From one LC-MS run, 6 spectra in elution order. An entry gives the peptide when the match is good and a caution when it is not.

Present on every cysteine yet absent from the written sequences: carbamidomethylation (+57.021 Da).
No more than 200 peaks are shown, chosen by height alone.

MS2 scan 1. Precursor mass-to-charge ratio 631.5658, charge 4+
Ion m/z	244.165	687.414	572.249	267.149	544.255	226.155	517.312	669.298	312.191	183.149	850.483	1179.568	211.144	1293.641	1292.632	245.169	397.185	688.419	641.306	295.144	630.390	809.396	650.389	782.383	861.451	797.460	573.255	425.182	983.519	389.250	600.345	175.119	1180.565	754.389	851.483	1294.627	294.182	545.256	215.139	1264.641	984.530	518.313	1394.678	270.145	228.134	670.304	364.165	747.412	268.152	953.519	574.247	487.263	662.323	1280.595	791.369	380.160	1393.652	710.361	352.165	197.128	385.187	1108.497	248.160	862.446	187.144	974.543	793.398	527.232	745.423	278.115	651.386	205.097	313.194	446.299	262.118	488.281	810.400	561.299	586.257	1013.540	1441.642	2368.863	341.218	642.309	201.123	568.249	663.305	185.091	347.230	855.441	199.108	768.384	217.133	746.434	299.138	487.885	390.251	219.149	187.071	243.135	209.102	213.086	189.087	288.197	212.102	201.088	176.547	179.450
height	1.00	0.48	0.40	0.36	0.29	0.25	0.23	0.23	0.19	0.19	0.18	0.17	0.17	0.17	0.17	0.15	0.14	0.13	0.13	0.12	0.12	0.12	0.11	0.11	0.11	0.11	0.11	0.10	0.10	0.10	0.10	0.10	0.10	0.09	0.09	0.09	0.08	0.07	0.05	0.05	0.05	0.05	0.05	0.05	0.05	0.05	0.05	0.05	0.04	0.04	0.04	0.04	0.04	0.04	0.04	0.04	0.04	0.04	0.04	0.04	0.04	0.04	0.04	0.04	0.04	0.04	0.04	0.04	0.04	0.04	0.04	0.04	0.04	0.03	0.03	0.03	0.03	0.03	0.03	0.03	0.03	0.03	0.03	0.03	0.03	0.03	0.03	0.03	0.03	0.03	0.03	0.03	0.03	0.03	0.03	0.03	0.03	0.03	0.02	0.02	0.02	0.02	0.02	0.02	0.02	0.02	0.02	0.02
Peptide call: unidentified

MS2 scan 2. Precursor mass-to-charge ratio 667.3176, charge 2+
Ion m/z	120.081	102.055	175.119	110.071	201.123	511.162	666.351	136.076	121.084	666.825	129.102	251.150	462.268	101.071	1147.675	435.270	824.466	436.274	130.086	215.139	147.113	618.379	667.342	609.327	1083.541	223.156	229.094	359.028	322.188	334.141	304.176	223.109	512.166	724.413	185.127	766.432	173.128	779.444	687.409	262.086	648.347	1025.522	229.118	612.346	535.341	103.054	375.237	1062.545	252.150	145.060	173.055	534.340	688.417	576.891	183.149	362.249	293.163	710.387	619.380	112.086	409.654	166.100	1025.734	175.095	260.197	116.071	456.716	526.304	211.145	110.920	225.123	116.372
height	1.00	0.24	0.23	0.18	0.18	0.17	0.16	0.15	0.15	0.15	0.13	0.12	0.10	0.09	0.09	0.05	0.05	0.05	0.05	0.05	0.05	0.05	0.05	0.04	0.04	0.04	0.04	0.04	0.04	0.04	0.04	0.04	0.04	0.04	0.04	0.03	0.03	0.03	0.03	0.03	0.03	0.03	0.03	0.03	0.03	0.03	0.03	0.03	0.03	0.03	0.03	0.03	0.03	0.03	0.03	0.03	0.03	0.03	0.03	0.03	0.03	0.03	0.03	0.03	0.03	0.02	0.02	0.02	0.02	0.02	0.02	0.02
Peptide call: no confident match

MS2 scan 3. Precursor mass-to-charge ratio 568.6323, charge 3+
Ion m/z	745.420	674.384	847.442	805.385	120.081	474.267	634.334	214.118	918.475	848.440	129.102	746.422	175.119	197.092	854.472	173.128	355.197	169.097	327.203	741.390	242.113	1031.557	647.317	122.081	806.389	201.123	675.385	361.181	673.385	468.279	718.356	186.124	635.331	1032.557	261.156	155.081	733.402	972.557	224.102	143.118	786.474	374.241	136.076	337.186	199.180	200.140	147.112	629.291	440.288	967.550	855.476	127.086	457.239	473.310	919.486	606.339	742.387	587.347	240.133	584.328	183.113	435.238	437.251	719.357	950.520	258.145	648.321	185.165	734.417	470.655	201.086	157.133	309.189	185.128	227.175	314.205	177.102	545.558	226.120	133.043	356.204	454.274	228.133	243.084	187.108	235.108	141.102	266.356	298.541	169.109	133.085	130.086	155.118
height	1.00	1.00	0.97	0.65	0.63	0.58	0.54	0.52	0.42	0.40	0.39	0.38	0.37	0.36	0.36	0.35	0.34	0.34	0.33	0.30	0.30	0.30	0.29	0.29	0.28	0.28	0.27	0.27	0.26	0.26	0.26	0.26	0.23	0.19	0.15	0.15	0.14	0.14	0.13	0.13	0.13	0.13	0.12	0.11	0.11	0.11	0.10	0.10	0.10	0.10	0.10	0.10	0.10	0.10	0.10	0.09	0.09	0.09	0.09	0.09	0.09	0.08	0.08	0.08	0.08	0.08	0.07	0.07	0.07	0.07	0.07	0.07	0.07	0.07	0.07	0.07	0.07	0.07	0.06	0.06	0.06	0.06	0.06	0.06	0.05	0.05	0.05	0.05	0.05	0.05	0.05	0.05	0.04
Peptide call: none found
Seems to contain ions of: SRFGSVVNIASIIGER/3 at m/z 568.99, with y1 175.119, y3 361.181, y4 474.267, y5 587.347, b6 634.334, y6 674.384, b7 733.402, y7 745.420, b8 847.442, b10 1031.557

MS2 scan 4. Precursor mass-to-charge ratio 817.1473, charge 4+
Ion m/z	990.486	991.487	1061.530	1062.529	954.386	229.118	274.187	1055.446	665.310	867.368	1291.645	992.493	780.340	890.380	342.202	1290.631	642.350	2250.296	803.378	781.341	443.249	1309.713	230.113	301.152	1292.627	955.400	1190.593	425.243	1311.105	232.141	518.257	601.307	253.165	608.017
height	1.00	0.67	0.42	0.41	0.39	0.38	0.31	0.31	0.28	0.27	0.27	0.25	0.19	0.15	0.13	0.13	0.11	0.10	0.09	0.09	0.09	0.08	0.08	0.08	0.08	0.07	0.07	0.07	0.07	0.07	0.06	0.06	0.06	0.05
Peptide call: no reliable match

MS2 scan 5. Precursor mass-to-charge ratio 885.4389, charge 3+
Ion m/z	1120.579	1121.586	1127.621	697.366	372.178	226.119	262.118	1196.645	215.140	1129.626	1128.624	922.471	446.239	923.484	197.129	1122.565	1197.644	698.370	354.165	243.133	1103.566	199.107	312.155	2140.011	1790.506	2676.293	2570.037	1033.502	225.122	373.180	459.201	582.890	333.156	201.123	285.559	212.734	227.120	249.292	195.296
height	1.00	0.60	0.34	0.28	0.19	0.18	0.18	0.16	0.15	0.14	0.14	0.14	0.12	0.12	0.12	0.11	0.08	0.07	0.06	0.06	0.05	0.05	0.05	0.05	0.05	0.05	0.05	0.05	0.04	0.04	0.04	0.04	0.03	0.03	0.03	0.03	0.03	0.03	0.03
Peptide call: no reliable match

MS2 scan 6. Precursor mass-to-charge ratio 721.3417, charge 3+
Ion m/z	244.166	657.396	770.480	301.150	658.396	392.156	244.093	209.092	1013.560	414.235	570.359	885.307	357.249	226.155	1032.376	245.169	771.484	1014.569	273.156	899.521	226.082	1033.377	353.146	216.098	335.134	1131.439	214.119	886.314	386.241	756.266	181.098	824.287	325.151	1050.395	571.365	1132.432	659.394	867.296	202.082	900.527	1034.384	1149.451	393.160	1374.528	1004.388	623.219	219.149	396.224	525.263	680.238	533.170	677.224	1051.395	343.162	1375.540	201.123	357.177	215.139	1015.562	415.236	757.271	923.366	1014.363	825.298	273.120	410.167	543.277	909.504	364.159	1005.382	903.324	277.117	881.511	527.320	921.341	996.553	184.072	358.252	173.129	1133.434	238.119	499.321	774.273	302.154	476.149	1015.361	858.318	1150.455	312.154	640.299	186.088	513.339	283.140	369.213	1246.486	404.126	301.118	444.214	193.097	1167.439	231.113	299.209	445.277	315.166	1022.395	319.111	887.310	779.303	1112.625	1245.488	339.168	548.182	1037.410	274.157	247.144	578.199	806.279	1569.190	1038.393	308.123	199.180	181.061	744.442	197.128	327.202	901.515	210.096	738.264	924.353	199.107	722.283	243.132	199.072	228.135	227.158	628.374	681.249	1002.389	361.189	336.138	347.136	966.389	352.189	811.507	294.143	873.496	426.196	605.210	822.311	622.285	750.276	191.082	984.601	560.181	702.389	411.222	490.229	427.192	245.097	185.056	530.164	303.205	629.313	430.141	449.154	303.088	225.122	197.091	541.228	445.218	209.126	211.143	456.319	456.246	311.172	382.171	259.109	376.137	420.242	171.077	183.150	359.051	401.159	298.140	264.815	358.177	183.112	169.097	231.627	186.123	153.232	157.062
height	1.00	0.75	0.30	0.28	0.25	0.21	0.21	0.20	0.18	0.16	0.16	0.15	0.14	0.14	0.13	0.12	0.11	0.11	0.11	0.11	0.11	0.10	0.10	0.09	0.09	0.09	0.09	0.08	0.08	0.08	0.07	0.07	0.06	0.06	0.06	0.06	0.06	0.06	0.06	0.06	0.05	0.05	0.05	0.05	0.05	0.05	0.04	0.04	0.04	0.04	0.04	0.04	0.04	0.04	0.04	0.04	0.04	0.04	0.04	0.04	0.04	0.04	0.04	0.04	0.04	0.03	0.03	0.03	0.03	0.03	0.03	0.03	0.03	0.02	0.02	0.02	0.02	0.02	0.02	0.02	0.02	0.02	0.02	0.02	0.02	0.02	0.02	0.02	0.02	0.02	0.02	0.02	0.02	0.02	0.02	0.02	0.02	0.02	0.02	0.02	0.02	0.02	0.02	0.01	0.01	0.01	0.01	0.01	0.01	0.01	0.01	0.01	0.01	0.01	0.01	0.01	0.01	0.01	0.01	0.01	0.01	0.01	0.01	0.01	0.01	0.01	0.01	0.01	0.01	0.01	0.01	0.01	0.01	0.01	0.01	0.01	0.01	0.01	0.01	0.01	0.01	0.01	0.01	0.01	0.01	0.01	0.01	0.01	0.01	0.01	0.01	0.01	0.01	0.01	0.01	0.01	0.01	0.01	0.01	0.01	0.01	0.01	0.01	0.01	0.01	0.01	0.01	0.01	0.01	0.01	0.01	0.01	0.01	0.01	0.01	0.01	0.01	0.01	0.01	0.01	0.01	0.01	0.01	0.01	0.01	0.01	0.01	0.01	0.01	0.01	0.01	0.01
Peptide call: not identified

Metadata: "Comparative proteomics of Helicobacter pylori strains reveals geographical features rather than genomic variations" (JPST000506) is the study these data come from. The sample: organism: Helicobacter pylori. The digestion used trypsin.